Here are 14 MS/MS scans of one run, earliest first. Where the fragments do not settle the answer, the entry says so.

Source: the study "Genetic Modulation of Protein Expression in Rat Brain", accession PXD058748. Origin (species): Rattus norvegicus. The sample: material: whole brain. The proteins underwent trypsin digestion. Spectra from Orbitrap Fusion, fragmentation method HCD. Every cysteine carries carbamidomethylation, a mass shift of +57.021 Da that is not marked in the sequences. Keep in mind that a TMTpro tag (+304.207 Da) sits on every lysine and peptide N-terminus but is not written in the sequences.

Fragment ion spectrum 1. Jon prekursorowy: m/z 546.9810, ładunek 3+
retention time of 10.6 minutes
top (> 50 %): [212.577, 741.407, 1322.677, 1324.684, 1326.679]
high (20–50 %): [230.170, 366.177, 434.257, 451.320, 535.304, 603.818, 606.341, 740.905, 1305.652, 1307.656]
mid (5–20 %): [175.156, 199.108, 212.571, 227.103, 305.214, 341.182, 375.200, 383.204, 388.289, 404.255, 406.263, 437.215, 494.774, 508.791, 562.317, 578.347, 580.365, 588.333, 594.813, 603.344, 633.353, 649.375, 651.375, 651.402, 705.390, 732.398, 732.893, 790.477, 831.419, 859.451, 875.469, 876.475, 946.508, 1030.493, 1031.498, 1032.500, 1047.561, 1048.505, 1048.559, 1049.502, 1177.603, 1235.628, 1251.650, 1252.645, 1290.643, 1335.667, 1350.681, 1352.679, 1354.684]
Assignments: 451.320 (y1 +K), 580.365 (y2 +E), 651.402 (y3 +A), 404.255 (y4(2+) +R), 603.344 (y8(2+)), 434.257 (b1 +E), 535.304 (b2 +T), 606.341 (b3 +A), 494.774 (b6(2+) +PER), 594.813 (b8(2+) +AE), 790.477 (y4-NH3), 508.791 (y6-NH3(2+)), 588.333 (b3-H2O), 406.263 (a1), 578.347 (a3), 305.214 (intact tag)
Likeliest peptide: ETAPERAEK
Probability correct: 99%
Other contenders: none
Formula: C58[13C]14H121N15[15N]4O23; Intensity explained: 21%; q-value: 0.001; Species: Rattus norvegicus

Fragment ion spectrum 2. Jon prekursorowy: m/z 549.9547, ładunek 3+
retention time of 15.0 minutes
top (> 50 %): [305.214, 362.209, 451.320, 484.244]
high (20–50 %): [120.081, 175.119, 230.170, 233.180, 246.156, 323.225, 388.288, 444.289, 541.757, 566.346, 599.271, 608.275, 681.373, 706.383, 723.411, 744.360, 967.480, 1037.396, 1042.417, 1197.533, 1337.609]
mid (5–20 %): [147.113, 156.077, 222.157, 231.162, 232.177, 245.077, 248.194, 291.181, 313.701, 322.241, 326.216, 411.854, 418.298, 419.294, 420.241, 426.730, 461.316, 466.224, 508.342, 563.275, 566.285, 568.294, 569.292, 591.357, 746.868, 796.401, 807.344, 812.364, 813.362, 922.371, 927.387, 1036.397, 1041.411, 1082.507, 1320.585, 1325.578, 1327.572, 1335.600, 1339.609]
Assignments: 451.320 (y1 +K), 566.346 (y2 +D), 681.373 (y3 +D), 796.401 (y4 +D), 461.316 (b1 +R), 231.162 (b1(2+)), 723.411 (b3 +FD), 362.209 (b3(2+)), 426.730 (b4(2+) +E), 967.480 (b5 +D), 484.244 (b5(2+)), 1082.507 (b6 +D), 541.757 (b6(2+)), 1197.533 (b7 +D), 599.271 (b7(2+)), 591.357 (b2-NH3), 706.383 (b3-NH3), 245.077 (int. DE), 120.081 (imm. F), 305.214 (intact tag)
Likeliest peptide: RFDEDDDK
Probability correct: 99%
Other contenders: none
Formula: C58[13C]14H112N14[15N]4O25; Intensity explained: 48%; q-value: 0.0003

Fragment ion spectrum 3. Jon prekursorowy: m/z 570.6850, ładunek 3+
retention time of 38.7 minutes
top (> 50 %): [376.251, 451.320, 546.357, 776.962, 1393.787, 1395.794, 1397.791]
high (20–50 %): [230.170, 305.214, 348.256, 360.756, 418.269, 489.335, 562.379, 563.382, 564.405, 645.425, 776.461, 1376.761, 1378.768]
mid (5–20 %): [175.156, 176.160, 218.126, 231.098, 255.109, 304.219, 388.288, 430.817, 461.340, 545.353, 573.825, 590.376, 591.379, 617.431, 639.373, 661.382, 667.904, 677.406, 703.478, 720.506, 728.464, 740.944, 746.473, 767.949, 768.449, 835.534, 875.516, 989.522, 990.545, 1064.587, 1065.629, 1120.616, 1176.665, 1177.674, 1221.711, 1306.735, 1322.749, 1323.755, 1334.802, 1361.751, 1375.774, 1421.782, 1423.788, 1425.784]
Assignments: 451.320 (y1 +K), 564.405 (y2 +L), 720.506 (y3 +R), 360.756 (y3(2+)), 835.534 (y4 +D), 418.269 (y4(2+)), 1065.629 (y6 +TE), 1221.711 (y8 +GV), 1334.802 (y9 +L), 667.904 (y9(2+)), 376.251 (b1 +A), 489.335 (b2 +L), 546.357 (b3 +G), 645.425 (b4 +V), 746.473 (b5 +T), 875.516 (b6 +E), 990.545 (b7 +D), 573.825 (b8(2+) +R), 703.478 (y3-NH3), 728.464 (b5-H2O), 348.256 (a1), 461.340 (a2), 617.431 (a4), 305.214 (intact tag)
Likeliest peptide: ALGVTEDRLK
Probability correct: 99%
Other contenders: none
Formula: C63[13C]14H134N16[15N]4O22; Intensity explained: 37%; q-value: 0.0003; Species: Rattus norvegicus

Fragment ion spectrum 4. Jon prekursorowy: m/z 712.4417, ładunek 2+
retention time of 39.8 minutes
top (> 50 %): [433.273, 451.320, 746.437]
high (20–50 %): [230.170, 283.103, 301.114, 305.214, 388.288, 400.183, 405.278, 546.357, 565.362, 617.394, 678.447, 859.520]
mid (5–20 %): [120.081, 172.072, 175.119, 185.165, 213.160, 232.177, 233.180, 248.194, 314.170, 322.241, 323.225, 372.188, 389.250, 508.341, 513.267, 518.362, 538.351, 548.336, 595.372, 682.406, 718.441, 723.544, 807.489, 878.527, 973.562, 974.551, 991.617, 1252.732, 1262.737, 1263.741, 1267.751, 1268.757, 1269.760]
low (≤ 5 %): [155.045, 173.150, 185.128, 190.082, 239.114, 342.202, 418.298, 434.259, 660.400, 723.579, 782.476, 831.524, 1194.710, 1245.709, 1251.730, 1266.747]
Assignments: 451.320 (y1 +K), 565.362 (y2 +N), 678.447 (y3 +L), 807.489 (y4 +E), 878.527 (y5 +A), 991.617 (y6 +L), 433.273 (b1 +Q), 546.357 (b2 +L), 617.394 (b3 +A), 746.437 (b4 +E), 859.520 (b5 +L), 973.562 (b6 +N), 548.336 (y2-NH3), 405.278 (a1), 518.362 (a2), 718.441 (a4), 831.524 (a5), 185.128 (int. LA), 314.170 (int. LAE), 305.214 (intact tag)
Likeliest peptide: QLAELNK
Probability correct: 50%
Other contenders: QLAEINK [50%]
The I/L forms fit the peaks equally well.

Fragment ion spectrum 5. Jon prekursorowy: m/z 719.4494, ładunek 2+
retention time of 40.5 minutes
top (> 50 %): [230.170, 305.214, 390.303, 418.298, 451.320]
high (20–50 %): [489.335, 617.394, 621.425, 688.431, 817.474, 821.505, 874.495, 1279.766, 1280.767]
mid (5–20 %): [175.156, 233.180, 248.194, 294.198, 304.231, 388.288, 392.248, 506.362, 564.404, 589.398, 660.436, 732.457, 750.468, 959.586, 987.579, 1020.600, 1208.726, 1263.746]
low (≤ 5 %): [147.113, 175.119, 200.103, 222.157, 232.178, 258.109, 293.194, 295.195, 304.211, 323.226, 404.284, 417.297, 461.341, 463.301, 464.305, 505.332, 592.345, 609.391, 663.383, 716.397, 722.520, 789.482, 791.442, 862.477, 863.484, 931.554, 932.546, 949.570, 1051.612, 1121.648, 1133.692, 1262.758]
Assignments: 451.320 (y1 +K), 564.404 (y2 +L), 621.425 (y3 +G), 750.468 (y4 +E), 821.505 (y5 +A), 949.570 (y6 +Q), 1020.600 (y7 +A), 418.298 (b1 +I), 489.335 (b2 +A), 617.394 (b3 +Q), 688.431 (b4 +A), 817.474 (b5 +E), 874.495 (b6 +G), 987.579 (b7 +L), 732.457 (y4-H2O), 931.554 (y6-H2O), 390.303 (a1), 461.341 (a2), 589.398 (a3), 660.436 (a4), 789.482 (a5), 959.586 (a7), 200.103 (int. AQ), 258.109 (int. AEG), 305.214 (intact tag)
Likeliest peptide: IAQAEGLK
Probability correct: 99%
Other contenders: none
Formula: C52[13C]14H114N12[15N]4O18; Intensity explained: 70%; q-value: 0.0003; Species: Rattus norvegicus

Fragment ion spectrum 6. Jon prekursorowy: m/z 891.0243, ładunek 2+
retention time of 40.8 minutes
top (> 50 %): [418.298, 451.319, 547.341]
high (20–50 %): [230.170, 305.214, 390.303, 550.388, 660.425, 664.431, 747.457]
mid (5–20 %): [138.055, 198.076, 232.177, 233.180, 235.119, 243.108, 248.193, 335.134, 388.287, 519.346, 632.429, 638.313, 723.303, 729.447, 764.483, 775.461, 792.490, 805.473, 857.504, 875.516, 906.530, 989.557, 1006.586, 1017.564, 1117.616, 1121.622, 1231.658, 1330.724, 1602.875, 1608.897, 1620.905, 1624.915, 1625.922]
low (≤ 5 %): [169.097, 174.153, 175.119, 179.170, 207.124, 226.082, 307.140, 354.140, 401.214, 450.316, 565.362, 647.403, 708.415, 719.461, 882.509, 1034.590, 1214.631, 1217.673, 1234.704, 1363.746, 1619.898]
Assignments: 451.319 (y1 +K), 550.388 (y2 +V), 664.431 (y3 +N), 792.490 (y4 +Q), 906.530 (y5 +N), 1034.590 (y6 +Q), 1121.622 (y7 +S), 1234.704 (y8 +L), 1363.746 (y9 +E), 418.298 (b1 +L), 547.341 (b2 +E), 660.425 (b3 +L), 747.457 (b4 +S), 875.516 (b5 +Q), 989.557 (b6 +N), 1117.616 (b7 +Q), 1231.658 (b8 +N), 1330.724 (b9 +V), 647.403 (y3-NH3), 775.461 (y4-NH3), 1017.564 (y6-NH3), 1217.673 (y8-NH3), 729.447 (b4-H2O), 857.504 (b5-H2O), 1214.631 (b8-NH3), 390.303 (a1), 519.346 (a2), 632.429 (a3), 719.461 (a4), 882.509 (precursor-NH3(2+)), 243.108 (int. QN), 305.214 (intact tag)
Likeliest peptide: LELSQNQNVK
Probability correct: 99%
Other contenders: none
Formula: C65[13C]14H135N17[15N]4O24; Intensity explained: 71%; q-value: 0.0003; Species: Rattus norvegicus

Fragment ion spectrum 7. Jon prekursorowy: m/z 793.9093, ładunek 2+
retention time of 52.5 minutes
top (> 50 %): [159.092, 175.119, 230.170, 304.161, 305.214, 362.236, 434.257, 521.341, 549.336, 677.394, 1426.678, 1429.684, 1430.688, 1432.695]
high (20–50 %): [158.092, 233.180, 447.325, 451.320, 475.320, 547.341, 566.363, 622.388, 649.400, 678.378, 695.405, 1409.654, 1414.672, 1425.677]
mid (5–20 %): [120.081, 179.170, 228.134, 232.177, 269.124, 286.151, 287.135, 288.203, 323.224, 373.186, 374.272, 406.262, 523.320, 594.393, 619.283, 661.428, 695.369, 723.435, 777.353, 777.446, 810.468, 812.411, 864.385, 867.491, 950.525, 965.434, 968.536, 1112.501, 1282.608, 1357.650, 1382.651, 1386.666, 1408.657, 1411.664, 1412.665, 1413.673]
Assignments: 175.119 (y1 +R), 304.161 (y2 +E), 619.283 (y4 +WE), 777.353 (y6 +GT), 864.385 (y7 +S), 965.434 (y8 +T), 1112.501 (y9 +F), 362.236 (b1 +G), 475.320 (b2 +I), 622.388 (b3 +F), 723.435 (b4 +T), 810.468 (b5 +S), 867.491 (b6 +G), 968.536 (b7 +T), 158.092 (y1-NH3), 286.151 (y2-H2O), 287.135 (y2-NH3), 950.525 (b7-H2O), 447.325 (a2), 594.393 (a3), 120.081 (imm. F), 159.092 (imm. W), 305.214 (intact tag)
Likeliest peptide: GIFTSGTWEER
Probability correct: 99%
Other contenders: none
Formula: C65[13C]7H108N16[15N]2O22; Intensity explained: 39%; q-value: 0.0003; Species: Rattus norvegicus

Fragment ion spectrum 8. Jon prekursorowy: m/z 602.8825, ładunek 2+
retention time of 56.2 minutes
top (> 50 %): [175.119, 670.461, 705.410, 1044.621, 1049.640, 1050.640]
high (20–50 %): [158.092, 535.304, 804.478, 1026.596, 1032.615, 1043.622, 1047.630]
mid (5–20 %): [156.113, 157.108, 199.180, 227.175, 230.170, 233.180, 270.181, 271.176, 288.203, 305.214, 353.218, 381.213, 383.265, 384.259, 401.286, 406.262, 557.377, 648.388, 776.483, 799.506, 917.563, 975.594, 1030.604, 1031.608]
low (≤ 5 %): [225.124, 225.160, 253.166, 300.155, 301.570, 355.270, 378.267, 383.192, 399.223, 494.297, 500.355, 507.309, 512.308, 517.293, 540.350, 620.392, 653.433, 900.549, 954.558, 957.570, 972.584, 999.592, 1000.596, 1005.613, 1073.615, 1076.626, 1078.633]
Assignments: 175.119 (y1 +R), 288.203 (y2 +L), 401.286 (y3 +L), 500.355 (y4 +V), 557.377 (y5 +G), 670.461 (y6 +I), 799.506 (y7 +E), 406.262 (b1 +T), 535.304 (b2 +E), 648.388 (b3 +I), 705.410 (b4 +G), 804.478 (b5 +V), 917.563 (b6 +L), 157.108 (y1-H2O), 158.092 (y1-NH3), 271.176 (y2-NH3), 384.259 (y3-NH3), 540.350 (y5-NH3), 653.433 (y6-NH3), 517.293 (b2-H2O), 378.267 (a1), 507.309 (a2), 620.392 (a3), 776.483 (a5), 199.180 (int. LL-CO), 227.175 (int. LL), 270.181 (int. IGV), 300.155 (int. EIG), 383.265 (int. IGVL), 399.223 (int. EIGV), 305.214 (intact tag)
Likeliest peptide: TEIGVLLR
Probability correct: 99%
Other contenders: none
Formula: C48[13C]7H98N12[15N]2O15; Intensity explained: 53%; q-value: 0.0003; Species: Rattus norvegicus

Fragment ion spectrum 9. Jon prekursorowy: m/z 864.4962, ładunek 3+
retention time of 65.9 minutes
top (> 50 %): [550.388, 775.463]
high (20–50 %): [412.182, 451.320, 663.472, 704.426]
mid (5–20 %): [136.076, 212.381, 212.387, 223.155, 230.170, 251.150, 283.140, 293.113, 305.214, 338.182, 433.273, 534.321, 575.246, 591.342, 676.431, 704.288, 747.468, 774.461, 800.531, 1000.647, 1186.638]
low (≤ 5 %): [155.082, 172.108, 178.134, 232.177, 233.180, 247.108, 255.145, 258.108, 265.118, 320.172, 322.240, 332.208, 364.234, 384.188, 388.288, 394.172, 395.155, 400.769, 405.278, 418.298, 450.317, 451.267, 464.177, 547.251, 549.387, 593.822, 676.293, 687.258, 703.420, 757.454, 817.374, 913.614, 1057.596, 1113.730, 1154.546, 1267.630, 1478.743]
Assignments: 451.320 (y1 +K), 550.388 (y2 +V), 663.472 (y3 +I), 800.531 (y4 +H), 400.769 (y4(2+)), 913.614 (y5 +L), 1000.647 (y6 +S), 1113.730 (y7 +I), 703.420 (y9(2+) +YE), 433.273 (b1 +Q), 534.321 (b2 +T), 591.342 (b3 +G), 704.426 (b4 +L), 775.463 (b5 +A), 1057.596 (b8 +PGQ), 1186.638 (b9 +E), 1478.743 (b11 +YE), 757.454 (b5-H2O), 405.278 (a1), 676.431 (a4), 747.468 (a5), 155.082 (int. PG), 223.155 (int. LH-CO), 251.150 (int. LH), 258.108 (int. QE), 265.118 (int. EY-CO), 283.140 (int. PGQ), 293.113 (int. EY), 320.172 (int. SLH-H2O), 338.182 (int. SLH), 364.234 (int. LHI), 412.182 (int. PGQE), 451.267 (int. ISLH), 575.246 (int. PGQEY), 704.288 (int. PGQEYE), 136.076 (imm. Y), 305.214 (intact tag)
Likeliest peptide: QTGLAPGQEYEISLHIVK
Probability correct: 99%
Other contenders: none
Formula: C105[13C]14H193N25[15N]4O34; Intensity explained: 84%; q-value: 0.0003

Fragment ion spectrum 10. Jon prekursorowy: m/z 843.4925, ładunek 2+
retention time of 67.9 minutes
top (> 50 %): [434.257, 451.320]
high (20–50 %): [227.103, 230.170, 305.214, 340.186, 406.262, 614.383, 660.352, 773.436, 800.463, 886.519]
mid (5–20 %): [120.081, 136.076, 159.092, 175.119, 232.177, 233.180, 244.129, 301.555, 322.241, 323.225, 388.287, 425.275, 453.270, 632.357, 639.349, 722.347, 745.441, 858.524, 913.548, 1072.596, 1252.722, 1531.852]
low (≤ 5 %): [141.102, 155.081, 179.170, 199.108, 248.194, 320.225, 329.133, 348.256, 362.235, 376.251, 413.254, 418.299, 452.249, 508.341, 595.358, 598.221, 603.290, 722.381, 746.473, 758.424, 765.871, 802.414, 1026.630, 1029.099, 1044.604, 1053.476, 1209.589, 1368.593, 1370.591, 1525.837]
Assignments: 451.320 (y1 +K), 614.383 (y2 +Y), 800.463 (y3 +W), 913.548 (y4 +L), 1026.630 (y5 +I), 1252.722 (y7 +PE), 434.257 (b1 +E), 660.352 (b3 +PE), 773.436 (b4 +I), 886.519 (b5 +L), 1072.596 (b6 +W), 406.262 (a1), 632.357 (a3), 745.441 (a4), 858.524 (a5), 1044.604 (a6), 199.108 (int. PE-CO), 227.103 (int. PE), 340.186 (int. PEI), 413.254 (int. ILW), 453.270 (int. PEIL), 639.349 (int. PEILW), 802.414 (int. PEILWY), 136.076 (imm. Y), 159.092 (imm. W), 305.214 (intact tag)
Likeliest peptide: EPEILWYK
Probability correct: 99%
Other contenders: none
Formula: C69[13C]14H126N12[15N]4O20; Intensity explained: 72%; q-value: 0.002; Species: Rattus norvegicus

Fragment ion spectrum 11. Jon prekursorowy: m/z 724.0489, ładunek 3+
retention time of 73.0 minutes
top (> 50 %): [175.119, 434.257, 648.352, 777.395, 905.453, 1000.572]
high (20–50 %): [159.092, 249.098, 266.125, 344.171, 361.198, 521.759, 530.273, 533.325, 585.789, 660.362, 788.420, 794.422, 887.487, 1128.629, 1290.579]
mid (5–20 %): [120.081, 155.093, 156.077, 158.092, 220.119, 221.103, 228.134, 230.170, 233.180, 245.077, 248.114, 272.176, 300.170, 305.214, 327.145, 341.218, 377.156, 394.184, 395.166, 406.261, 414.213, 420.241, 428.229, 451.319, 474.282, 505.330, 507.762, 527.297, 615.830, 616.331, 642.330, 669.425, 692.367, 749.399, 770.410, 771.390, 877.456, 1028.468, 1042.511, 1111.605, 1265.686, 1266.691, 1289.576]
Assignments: 175.119 (y1 +R), 361.198 (y2 +W), 474.282 (y3 +L), 660.362 (y4 +W), 788.420 (y5 +Q), 887.487 (y6 +V), 1000.572 (y7 +L), 1128.629 (y8 +Q), 1265.686 (y9 +H), 434.257 (b1 +E), 533.325 (b2 +V), 648.352 (b3 +D), 777.395 (b4 +E), 905.453 (b5 +Q), 1042.511 (b6 +H), 521.759 (b6(2+)), 585.789 (b7(2+) +Q), 642.330 (b8(2+) +L), 158.092 (y1-NH3), 344.171 (y2-NH3), 771.390 (y5-NH3), 1111.605 (y8-NH3), 406.261 (a1), 505.330 (a2), 749.399 (a4), 877.456 (a5), 228.134 (int. VQ), 245.077 (int. DE), 266.125 (int. QH), 272.176 (int. WL-CO), 300.170 (int. WL), 341.218 (int. QLV), 377.156 (int. EQH-H2O), 394.184 (int. QHQ), 395.166 (int. EQH), 414.213 (int. VQW), 428.229 (int. QWL), 527.297 (int. LVQW), 159.092 (imm. W), 305.214 (intact tag), 1266.691 (y9+i)
Likeliest peptide: EVDEQHQLVQWLWR
Probability correct: 99%
Other contenders: none
Formula: C93[13C]7H149N25[15N]2O27; Intensity explained: 78%; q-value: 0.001; Species: Rattus norvegicus

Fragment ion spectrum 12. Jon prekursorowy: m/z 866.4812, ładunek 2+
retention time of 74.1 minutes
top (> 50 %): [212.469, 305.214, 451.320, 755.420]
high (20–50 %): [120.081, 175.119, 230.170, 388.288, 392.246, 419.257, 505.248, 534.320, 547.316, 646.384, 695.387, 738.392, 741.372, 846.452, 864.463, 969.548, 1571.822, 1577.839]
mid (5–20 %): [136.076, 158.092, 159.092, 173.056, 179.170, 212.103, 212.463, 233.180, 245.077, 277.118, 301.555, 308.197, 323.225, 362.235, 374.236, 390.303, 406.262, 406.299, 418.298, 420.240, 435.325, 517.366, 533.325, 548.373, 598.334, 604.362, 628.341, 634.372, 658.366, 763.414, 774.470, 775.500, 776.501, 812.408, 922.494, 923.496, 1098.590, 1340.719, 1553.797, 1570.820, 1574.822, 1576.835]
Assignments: 175.119 (y1 +R), 658.366 (y5), 755.420 (y6 +P), 969.548 (y8 +TI), 1098.590 (y9 +E), 1340.719 (y11 +LE), 392.246 (b1 +S), 634.372 (b3 +LE), 763.414 (b4 +E), 864.463 (b5 +T), 158.092 (y1-NH3), 738.392 (y6-NH3), 846.452 (b5-H2O), 308.197 (int. IPP), 159.092 (imm. W), 305.214 (intact tag)
Likeliest peptide: SLEETIPPLSWR
Probability correct: 99%
Other contenders: none
Formula: C73[13C]7H127N17[15N]2O23; Intensity explained: 30%; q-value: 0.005; Species: Rattus norvegicus

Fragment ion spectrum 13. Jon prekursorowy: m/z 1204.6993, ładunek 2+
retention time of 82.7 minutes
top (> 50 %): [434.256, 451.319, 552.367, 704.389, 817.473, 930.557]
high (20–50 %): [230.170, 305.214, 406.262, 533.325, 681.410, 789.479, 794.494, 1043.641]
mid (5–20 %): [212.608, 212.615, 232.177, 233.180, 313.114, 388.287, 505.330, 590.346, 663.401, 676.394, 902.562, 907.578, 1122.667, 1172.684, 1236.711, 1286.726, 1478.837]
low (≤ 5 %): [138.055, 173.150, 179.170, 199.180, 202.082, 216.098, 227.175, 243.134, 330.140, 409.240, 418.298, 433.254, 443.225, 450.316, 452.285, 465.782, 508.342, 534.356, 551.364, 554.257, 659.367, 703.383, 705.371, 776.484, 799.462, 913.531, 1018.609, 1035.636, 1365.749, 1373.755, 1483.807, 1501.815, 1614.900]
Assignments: 451.319 (y1 +K), 552.367 (y2 +T), 681.410 (y3 +E), 794.494 (y4 +L), 907.578 (y5 +L), 1035.636 (y6 +Q), 1122.667 (y7 +S), 1236.711 (y8 +N), 1365.749 (y9 +E), 1478.837 (y10 +L), 434.256 (b1 +E), 533.325 (b2 +V), 590.346 (b3 +G), 704.389 (b4 +N), 817.473 (b5 +L), 930.557 (b6 +L), 1043.641 (b7 +L), 1172.684 (b8 +E), 1286.726 (b9 +N), 1373.755 (b10 +S), 1501.815 (b11 +Q), 1614.900 (b12 +L), 534.356 (y2-H2O), 663.401 (y3-H2O), 776.484 (y4-H2O), 1018.609 (y6-NH3), 799.462 (b5-H2O), 913.531 (b6-NH3), 1483.807 (b11-H2O), 406.262 (a1), 505.330 (a2), 676.394 (a4), 789.479 (a5), 902.562 (a6), 199.180 (int. LL-CO), 202.082 (int. NS), 216.098 (int. SQ), 227.175 (int. LL), 243.134 (int. LE), 330.140 (int. NSQ), 443.225 (int. NSQL), 305.214 (intact tag)
Likeliest peptide: EVGNLLLENSQLLETK
Probability correct: 99%
Other contenders: none
Formula: C94[13C]14H184N22[15N]4O34; Intensity explained: 87%; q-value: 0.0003; Species: Rattus norvegicus

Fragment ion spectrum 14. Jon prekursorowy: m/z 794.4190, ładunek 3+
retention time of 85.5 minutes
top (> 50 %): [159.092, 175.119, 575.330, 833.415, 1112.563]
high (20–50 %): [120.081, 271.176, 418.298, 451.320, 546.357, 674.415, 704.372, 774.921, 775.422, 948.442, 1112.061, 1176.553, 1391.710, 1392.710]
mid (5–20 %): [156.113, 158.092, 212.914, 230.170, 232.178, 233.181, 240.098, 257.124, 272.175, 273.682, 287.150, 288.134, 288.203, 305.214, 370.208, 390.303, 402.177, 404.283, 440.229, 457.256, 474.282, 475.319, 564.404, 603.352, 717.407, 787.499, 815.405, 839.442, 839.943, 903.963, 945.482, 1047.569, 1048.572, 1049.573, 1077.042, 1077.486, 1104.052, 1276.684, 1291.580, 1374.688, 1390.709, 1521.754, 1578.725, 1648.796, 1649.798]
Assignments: 175.119 (y1 +R), 288.203 (y2 +I), 474.282 (y3 +W), 575.330 (y4 +T), 704.372 (y5 +E), 833.415 (y6 +E), 948.442 (y7 +D), 1077.486 (y8 +E), 1176.553 (y9 +V), 1291.580 (y10 +D), 418.298 (b1 +L), 546.357 (b2 +Q), 674.415 (b3 +Q), 787.499 (b4 +L), 603.352 (b7(2+) +FRD), 717.407 (b9(2+) +VE), 774.921 (b10(2+) +D), 839.442 (b11(2+) +E), 903.963 (b12(2+) +E), 158.092 (y1-NH3), 271.176 (y2-NH3), 457.256 (y3-NH3), 815.405 (y6-H2O), 945.482 (b13-H2O(2+)), 390.303 (a1), 257.124 (int. QQ), 288.134 (int. TW), 370.208 (int. QQL), 120.081 (imm. F), 159.092 (imm. W), 305.214 (intact tag), 775.422 (b10(2+)+i), 839.943 (b11(2+)+i)
Likeliest peptide: LQQLFRDVEDEETWIR
Probability correct: 99%
Other contenders: none
Formula: C100[13C]7H166N26[15N]2O33; Intensity explained: 68%; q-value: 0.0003